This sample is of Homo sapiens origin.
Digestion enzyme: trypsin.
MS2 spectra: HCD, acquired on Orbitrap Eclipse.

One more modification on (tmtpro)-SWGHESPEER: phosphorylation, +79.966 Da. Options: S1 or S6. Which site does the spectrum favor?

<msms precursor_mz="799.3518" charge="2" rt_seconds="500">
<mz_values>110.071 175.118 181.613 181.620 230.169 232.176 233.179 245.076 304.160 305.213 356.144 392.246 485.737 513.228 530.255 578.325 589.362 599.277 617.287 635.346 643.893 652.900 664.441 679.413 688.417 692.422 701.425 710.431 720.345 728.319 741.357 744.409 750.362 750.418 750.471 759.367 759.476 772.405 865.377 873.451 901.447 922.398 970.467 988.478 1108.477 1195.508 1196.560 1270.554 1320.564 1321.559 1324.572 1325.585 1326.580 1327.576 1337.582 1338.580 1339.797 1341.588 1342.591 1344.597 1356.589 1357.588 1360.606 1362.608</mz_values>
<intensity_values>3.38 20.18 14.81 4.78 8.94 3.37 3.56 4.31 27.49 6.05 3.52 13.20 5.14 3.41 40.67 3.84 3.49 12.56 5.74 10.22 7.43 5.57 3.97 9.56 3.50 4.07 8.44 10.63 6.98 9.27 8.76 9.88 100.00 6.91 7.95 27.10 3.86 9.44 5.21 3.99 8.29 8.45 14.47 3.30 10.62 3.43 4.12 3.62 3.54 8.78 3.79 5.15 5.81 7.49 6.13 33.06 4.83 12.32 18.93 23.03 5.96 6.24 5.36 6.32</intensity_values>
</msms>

(tmtpro)-SWGHES(ph)PEER, with S6 as the site. With the modification on S6 there is a fit to b1 at 392.246, b3 at 635.346 and b4 at 772.405; with it on S1 there is not.

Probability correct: 0.99
Interpreted peaks:
175.118: y1
304.160: y2
530.255: y4
392.246: b1
578.325: b2
635.346: b3
772.405: b4
901.447: b5
513.228: y4-NH3
599.277: y5-H3PO4
728.319: y6-H3PO4
865.377: y7-H3PO4
922.398: y8-H3PO4
1108.477: y9-H3PO4
970.467: b6-H3PO4
485.737: b6-H3PO4²⁺
1196.560: b8-H3PO4
744.409: a4
873.451: a5
750.362: precursor-H3PO4²⁺
356.144: PEE internal
110.071: imm H
305.213: tag ion